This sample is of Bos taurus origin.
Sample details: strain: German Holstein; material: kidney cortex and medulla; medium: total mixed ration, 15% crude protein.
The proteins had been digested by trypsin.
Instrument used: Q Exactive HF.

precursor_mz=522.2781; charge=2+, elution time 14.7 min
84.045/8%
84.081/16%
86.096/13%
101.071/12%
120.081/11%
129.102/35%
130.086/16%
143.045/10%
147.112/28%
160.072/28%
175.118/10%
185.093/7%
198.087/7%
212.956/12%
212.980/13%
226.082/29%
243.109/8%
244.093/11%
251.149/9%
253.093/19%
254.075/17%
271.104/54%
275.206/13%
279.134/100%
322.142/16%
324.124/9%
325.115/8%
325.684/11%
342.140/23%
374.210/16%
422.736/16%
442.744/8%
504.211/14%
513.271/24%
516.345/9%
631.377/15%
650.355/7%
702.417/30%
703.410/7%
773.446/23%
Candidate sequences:
1. [Formyl]-NQAADQIKK - 0.75
Observed mass: 1042.542 Da
Annotated peaks: y1 147.112; y2 275.206; y4 516.345; y5 631.377; y6 702.417; y7 773.446; b1 143.045; b2 271.104; b3 342.140; y1-H2O 129.102; y1-NH3 130.086; y8-NH3(2+) 442.744; b2-H2O 253.093; b2-NH3 254.075; b3-H2O 324.124; b3-NH3 325.115; a2 243.109; p-H2O(2+) 513.271; int. DQ 244.093; immonium Q-NH3 84.045; immonium K-NH3 84.081; immonium L/I 86.096; immonium Q 101.071